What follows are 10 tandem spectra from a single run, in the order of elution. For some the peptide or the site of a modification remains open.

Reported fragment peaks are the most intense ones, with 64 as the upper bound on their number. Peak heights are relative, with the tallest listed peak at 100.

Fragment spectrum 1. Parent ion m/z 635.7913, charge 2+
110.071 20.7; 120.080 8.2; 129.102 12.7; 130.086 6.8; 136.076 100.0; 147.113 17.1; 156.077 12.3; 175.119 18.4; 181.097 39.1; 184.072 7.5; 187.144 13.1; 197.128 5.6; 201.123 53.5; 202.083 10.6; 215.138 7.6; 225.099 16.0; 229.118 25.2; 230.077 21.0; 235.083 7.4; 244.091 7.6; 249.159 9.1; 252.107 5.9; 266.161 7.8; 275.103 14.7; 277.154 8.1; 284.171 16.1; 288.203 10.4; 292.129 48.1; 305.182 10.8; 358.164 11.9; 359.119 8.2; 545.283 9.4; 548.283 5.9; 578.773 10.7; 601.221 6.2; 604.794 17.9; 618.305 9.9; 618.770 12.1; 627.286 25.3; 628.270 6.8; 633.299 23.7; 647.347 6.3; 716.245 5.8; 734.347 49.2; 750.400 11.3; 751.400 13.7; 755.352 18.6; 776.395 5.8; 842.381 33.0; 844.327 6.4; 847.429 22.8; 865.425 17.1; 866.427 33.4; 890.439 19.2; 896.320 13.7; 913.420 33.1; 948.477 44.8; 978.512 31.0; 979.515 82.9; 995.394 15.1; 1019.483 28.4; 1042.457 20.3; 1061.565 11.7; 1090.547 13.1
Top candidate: DLEASGC(+57.02)YTVR [80%]; NHENEVMELR [5%]
Another sequence also explains some of the peaks.
Annotated peaks for the leading candidate: 136.076: immonium Y | 175.119: y1 | 201.123: a2 | 229.118: b2 | 358.164: b3 | 755.352: y6 | 842.381: y7 | 913.420: y8 | 1042.457: y9
Another precursor seems to contribute: NDENQDQITITGYEHK [z=3] - 147.113: y1 | 230.077: b2 | 284.171: y2 | 359.119: b3 | 601.221: b5 | 633.299: y5 | 716.245: b6 | 734.347: y6 | 847.429: y7 | 948.477: y8 | 1061.565: y9

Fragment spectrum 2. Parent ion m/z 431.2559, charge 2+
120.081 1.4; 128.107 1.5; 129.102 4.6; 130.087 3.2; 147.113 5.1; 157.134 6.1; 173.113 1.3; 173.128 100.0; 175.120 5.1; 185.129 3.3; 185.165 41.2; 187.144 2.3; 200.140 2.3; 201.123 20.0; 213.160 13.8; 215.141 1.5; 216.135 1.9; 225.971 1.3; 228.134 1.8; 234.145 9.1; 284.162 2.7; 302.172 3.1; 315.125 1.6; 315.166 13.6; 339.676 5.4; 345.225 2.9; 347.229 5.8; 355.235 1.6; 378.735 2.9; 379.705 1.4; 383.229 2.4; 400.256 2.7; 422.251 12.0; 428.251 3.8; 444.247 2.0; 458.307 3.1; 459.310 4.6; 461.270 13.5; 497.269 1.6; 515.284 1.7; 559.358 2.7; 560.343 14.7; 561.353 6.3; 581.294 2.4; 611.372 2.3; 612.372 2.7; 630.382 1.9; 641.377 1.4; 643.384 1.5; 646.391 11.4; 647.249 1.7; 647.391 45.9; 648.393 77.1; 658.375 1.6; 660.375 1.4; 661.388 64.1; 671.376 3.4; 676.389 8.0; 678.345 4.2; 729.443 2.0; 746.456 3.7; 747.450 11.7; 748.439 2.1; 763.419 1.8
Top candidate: SLTVNISK [95%]
Formula: C37H68N10O13
Annotated peaks: 129.102: y1-H2O | 130.087: y1-NH3 | 147.113: y1 | 173.128: a2 | 187.144: int. LT-CO | 200.140: int. NI-CO | 201.123: b2 | 215.141: int. LT | 216.135: y2-H2O | 228.134: int. NI | 234.145: y2 | 284.162: b3-H2O | 302.172: b3 | 315.166: int. TVN | 347.229: y3 | 378.735: y7-H2O²⁺ | 383.229: b4-H2O | 422.251: parent-H2O²⁺ | 428.251: int. LTVN | 444.247: y4-NH3 | 461.270: y4 | 497.269: b5-H2O | 515.284: b5 | 560.343: y5 | 643.384: y6-H2O | 661.388: y6
Another precursor seems to contribute: LVSTIVAR [z=2] - 175.120: y1 | 213.160: b2 | 345.225: y3 | 458.307: y4 | 559.358: y5 | 646.391: y6

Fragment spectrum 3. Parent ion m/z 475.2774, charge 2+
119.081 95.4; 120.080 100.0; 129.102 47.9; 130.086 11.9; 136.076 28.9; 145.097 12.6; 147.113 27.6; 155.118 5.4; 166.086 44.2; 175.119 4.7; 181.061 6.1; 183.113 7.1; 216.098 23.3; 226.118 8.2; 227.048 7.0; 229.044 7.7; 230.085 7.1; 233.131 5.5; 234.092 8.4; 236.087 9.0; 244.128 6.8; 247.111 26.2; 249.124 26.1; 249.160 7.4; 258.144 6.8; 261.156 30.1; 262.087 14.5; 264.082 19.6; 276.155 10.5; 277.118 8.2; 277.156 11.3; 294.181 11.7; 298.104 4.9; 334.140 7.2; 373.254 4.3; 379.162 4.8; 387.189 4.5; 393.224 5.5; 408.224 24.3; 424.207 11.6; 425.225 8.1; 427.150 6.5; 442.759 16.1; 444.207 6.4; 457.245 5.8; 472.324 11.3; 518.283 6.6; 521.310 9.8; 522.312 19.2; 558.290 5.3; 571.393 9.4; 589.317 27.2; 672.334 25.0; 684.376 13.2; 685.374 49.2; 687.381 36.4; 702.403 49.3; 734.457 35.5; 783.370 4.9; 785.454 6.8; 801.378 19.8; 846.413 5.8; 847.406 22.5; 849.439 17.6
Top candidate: SQYVVVVR [65%]
Annotated peaks: 136.076: immonium Y | 175.119: y1 | 216.098: b2 | 373.254: y3 | 379.162: b3 | 472.324: y4 | 571.393: y5 | 734.457: y6
Another precursor seems to contribute: VM(+15.99)IALEEK [z=2] - 147.113: y1 | 247.111: b2 | 276.155: y2 | 518.283: y4 | 589.317: y5 | 702.403: y6 | 849.439: y7

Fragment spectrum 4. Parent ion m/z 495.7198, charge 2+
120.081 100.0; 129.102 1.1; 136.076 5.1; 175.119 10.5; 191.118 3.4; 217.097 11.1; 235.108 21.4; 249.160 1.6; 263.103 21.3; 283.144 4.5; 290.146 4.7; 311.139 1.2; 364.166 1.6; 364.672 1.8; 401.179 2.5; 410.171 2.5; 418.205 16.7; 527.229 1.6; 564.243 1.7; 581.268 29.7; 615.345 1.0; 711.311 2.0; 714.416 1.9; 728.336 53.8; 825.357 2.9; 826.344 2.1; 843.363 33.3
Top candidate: FDFYQDR [98%]
Formula: C46H59N11O14
Annotated peaks: 120.081: immonium F | 136.076: immonium Y | 175.119: y1 | 235.108: a2 | 263.103: b2 | 283.144: int. FY-CO | 290.146: y2 | 311.139: int. FY | 364.672: y5²⁺ | 401.179: y3-NH3 | 410.171: b3 | 418.205: y3 | 564.243: y4-NH3 | 581.268: y4 | 711.311: y5-NH3 | 728.336: y5 | 825.357: y6-H2O | 826.344: y6-NH3 | 843.363: y6

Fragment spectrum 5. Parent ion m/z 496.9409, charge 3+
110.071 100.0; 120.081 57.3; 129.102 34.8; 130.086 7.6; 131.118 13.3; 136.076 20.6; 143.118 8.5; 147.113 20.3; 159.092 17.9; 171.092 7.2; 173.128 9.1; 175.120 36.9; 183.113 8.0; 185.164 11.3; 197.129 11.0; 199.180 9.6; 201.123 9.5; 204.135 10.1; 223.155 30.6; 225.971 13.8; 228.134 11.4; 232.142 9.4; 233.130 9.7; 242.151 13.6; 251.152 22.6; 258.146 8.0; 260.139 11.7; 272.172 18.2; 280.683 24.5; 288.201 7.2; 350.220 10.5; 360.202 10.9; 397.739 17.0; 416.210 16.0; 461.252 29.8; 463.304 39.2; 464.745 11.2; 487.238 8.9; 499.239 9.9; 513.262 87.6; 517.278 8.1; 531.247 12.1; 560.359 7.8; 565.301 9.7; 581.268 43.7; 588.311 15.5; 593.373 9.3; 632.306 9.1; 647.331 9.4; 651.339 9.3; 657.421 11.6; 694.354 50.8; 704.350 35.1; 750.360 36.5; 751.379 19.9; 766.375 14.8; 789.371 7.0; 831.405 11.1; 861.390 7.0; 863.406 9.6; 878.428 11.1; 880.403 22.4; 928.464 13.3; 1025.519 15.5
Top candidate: unidentified

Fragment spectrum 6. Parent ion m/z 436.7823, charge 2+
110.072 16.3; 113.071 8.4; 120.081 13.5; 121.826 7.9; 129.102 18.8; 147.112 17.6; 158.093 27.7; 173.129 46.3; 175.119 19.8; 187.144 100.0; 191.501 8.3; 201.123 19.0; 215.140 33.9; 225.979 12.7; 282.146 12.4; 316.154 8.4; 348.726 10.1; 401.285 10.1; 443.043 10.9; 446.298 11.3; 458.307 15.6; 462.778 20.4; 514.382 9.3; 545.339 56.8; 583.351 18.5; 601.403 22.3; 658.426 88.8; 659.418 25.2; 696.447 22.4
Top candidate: TLLSGLIR [90%]
Formula: C39H73N11O11
Annotated peaks: 158.093: y1-NH3 | 173.129: int. LS-CO | 175.119: y1 | 187.144: a2 | 201.123: int. LS | 215.140: b2 | 401.285: y3 | 458.307: y4 | 545.339: y5 | 658.426: y6

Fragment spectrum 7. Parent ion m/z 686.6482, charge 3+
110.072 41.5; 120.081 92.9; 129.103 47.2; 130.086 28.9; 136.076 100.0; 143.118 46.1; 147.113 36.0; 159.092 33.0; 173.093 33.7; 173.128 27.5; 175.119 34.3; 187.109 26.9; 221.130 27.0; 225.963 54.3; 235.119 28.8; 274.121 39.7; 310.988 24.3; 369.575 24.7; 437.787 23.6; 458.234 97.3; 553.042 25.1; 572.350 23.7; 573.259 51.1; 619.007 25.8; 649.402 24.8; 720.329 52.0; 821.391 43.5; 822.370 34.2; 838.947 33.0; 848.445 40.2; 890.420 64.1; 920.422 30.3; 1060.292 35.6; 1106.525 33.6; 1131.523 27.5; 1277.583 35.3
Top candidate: LC(+57.02)LPHC(+57.02)PLDMTFDPEGR [99%]
Formula: C88H136N24O27S3
Annotated peaks: 110.072: immonium H | 120.081: immonium F | 175.119: y1 | 274.121: b2 | 458.234: y4 | 573.259: y5 | 720.329: y6 | 821.391: y7 | 1106.525: b9 | 1277.583: y11

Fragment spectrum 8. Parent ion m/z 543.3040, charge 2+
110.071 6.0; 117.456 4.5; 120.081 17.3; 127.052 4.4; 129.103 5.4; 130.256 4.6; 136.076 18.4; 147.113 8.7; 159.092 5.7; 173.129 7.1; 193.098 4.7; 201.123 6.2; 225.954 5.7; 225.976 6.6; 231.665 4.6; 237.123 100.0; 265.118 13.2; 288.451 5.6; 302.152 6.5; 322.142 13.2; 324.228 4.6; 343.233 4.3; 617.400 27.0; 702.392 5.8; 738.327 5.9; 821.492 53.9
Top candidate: not identified

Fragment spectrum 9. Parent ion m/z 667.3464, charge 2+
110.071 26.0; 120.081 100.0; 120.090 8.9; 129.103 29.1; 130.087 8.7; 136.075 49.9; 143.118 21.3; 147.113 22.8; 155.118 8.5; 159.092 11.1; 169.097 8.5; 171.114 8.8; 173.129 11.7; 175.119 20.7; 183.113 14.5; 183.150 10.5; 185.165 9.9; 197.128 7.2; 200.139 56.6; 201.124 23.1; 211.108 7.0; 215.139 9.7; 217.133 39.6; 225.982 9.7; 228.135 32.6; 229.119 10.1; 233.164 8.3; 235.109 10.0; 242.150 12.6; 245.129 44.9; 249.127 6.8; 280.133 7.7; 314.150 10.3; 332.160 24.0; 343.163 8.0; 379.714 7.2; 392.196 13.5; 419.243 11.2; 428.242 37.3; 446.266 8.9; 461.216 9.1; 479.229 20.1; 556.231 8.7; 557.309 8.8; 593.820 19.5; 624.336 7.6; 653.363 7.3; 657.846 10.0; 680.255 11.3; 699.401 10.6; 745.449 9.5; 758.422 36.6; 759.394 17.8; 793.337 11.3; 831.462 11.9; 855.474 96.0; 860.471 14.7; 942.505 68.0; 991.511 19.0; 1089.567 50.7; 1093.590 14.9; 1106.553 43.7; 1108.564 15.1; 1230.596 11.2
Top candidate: FPFSPPLEPFR [90%]
Formula: C67H92N14O15
Annotated peaks: 120.081: immonium F | 175.119: y1 | 217.133: a2 | 235.109: int. FS | 245.129: b2 | 314.150: int. PFS-H2O | 332.160: int. PFS | 379.714: y6²⁺ | 392.196: b3 | 419.243: y3 | 428.242: y7²⁺ | 461.216: b4-H2O | 479.229: b4 | 593.820: y10²⁺ | 758.422: y6 | 855.474: y7 | 942.505: y8 | 1089.567: y9

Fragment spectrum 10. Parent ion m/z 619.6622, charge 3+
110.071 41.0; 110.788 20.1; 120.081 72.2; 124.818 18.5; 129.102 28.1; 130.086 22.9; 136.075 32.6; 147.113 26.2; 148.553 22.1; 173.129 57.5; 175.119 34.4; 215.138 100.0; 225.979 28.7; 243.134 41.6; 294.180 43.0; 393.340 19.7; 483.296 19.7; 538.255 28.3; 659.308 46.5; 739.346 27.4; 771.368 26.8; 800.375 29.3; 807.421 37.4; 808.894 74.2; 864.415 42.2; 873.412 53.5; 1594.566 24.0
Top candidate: no peptide assigned

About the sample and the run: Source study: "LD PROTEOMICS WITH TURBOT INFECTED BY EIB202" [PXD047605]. Sample organism: Scophthalmus maximus. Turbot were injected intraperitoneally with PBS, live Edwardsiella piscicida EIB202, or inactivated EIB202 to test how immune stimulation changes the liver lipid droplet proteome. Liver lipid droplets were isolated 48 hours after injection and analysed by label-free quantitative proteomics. Sample details: material: liver lipid droplets; time: 48 hours post-injection; treatment: PBS injection (control). The sample was digested using trypsin. MS/MS on Q Exactive HF, fragmentation by HCD.